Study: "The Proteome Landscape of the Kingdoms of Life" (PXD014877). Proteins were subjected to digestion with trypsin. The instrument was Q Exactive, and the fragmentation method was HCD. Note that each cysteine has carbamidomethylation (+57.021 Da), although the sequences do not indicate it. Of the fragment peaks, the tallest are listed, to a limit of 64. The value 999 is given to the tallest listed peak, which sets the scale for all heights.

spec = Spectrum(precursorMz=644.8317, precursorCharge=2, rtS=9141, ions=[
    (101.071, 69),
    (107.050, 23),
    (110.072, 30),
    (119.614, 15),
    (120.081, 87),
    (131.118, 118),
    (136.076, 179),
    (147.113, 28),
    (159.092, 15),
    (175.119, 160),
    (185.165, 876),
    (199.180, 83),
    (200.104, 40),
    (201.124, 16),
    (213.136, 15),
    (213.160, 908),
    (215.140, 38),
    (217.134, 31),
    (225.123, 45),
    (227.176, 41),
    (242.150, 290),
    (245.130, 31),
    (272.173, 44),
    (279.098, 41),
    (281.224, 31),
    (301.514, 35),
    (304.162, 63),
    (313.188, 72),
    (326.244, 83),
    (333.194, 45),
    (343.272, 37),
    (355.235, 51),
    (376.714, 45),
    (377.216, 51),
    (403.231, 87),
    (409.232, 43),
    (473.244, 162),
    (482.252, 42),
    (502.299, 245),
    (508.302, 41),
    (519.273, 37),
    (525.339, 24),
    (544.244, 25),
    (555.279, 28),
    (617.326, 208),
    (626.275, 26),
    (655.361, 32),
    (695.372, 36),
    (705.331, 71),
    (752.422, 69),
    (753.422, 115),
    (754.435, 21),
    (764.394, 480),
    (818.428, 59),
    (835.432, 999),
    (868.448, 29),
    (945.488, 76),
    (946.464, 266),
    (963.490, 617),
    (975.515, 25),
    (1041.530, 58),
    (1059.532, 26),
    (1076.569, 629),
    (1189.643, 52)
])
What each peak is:
- y1, 147.11
- y2, 333.19
- y3, 519.27
- y5, 705.33
- y6, 818.43
- b2, 213.16
- a2, 185.17
- Imm-W, 159.09
Likeliest peptide: VIEELGEWWK
Reliability: fairly confident, 95%
Close rivals: none
Modified residues: none
Elemental formula: C62H89N13O17
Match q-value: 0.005
Precursor neutral mass: 1287.649 Da